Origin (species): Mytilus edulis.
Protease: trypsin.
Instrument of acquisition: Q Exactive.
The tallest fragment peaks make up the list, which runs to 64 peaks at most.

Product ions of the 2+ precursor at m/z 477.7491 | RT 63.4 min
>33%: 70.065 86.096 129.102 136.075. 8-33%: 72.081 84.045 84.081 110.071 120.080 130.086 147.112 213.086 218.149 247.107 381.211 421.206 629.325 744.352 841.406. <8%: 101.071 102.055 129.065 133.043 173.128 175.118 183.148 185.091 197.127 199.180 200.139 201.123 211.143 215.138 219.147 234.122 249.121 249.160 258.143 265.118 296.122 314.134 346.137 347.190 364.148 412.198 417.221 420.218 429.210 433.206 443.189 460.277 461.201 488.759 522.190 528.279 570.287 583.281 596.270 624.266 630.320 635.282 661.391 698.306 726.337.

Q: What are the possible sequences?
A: LPDTFYAK
Confidence: very strong

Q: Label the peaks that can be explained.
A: 86.10 imm(L/I), 70.07 imm(P), 129.10 y1-H2O, 136.08 imm(Y), 84.08 imm(K-NH3), 421.21 y7++, 147.11 y1, 120.08 imm(F), 744.35 y6, 130.09 y1-NH3, 629.33 y5, 213.09 internal PD, 841.41 y7, 218.15 y2, 381.21 y3, 185.09 internal PD-CO, 201.12 y2-NH3, 346.14 internal DTF-H2O, 528.28 y4, 314.13 internal PDT, 412.20 y7-H2O++, 183.15 a2, 461.20 internal PDTF, 296.12 internal PDT-H2O, 200.14 y2-H2O, 249.12 internal TF, 364.15 internal DTF, 624.27 internal PDTFY, 726.34 y6-H2O, 211.14 b2

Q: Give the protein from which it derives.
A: Peroxisomal ATPase PEX1 (MEDL_33243, A0A8S3SNT2), residues 358 to 365 (not unique: other genes encoding it, 1).

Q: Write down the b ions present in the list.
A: b2.